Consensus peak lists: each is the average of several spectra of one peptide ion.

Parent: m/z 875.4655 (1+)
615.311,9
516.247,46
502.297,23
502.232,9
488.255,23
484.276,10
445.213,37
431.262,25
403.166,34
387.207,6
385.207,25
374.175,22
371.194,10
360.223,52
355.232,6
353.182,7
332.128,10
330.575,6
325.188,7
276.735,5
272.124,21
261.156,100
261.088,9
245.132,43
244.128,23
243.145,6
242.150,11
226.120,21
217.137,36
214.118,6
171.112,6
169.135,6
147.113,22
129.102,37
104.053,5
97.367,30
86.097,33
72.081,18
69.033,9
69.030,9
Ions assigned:
- 72.081: imm. V
- 86.097: imm. L/I
- 104.053: imm. M
- 129.102: y1-H2O
- 147.113: y1
- 171.112: internal AV
- 214.118: internal VN
- 217.137: a2
- 242.150: internal AAV
- 243.145: y2-H2O
- 245.132: b2
- 261.088: internal ME
- 261.156: y2
- 272.124: internal EAA
- 332.128: internal MEA
- 360.223: y3
- 371.194: internal EAAV
- 374.175: b3
- 403.166: internal MEAA
- 431.262: y4
- 445.213: b4
- 488.255: a5
- 502.297: y5
- 516.247: b5
- 615.311: b6
Possible peptides:
  LMEAAVNK [99%]
Modified residues: none | Monoisotopic mass: 874.4582 Da | Backbone bonds with an ion: 6 of 7 | Taxon: Escherichia coli | Stretches of unproven order: L1-M2

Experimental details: Species: Escherichia coli. Fragmentation was carried out by HCD.